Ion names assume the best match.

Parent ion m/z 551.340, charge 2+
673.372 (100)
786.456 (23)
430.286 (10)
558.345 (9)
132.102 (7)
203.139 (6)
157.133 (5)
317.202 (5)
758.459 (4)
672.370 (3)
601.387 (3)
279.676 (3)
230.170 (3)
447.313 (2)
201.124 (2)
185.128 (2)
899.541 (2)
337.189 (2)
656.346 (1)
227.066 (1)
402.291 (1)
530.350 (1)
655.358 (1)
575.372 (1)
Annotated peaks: {"132.10": "y1", "185.13": "y2-H2O", "203.14": "y2", "230.17": "whole tag", "317.20": "b1", "402.29": "a2", "430.29": "b2", "530.35": "a3", "558.35": "b3", "655.36": "b4-H2O", "656.35": "b4-NH3", "673.37": "b4", "758.46": "a5", "786.46": "b5", "899.54": "b6"}
Likeliest peptide: (tmt)-SLQDIIAI
Posterior probability: 0.99
Modified residues: a TMT 6/10/11-plex tag on the N-terminus; Chemical formula: C47[13C]4H89N10[15N]O15; Share of listed intensity explained: 89%; Bonds covered: 7 of 7; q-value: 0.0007; Species: Homo sapiens; Termini: one end was not made by the enzyme; Order not fixed by the main ion series: none

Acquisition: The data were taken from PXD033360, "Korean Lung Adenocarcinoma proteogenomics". Material from Homo sapiens was analysed. Digest: trypsin. Mass spectrometer: Q Exactive. Fragmentation method: HCD.